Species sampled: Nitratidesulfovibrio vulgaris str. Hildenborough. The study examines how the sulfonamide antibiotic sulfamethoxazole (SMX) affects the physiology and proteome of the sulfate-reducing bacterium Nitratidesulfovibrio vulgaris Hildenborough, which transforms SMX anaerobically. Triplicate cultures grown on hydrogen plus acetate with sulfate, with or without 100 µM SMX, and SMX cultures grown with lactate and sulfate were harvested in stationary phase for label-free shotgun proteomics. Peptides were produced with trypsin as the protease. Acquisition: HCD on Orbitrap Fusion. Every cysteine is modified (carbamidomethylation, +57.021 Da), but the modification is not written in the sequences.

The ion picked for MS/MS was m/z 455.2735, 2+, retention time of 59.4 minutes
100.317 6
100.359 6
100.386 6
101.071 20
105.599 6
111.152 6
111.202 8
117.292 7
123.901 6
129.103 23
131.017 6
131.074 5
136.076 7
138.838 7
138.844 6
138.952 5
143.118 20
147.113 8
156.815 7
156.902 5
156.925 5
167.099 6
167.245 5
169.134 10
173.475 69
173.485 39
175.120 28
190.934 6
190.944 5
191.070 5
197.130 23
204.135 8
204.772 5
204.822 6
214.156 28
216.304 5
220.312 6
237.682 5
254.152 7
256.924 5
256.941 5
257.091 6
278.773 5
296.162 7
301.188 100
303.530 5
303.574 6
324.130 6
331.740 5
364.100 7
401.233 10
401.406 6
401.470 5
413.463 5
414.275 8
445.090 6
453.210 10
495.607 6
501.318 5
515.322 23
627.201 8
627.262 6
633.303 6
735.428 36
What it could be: {"[-17.0265]-QIAVTLPGK": 0.99}
PTMs: cyclisation to pyroglutamate on the N-terminus | Calculated mass: 908.5331 Da | Intensity explained: 30% | Bond coverage: 6 of 8 | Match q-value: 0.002
Marked peaks:
147.113 → y1
204.135 → y2
301.188 → y3
414.275 → y4
515.322 → y5
296.162 → b3
129.103 → y1-H2O
197.130 → a2
101.071 → imm(Q)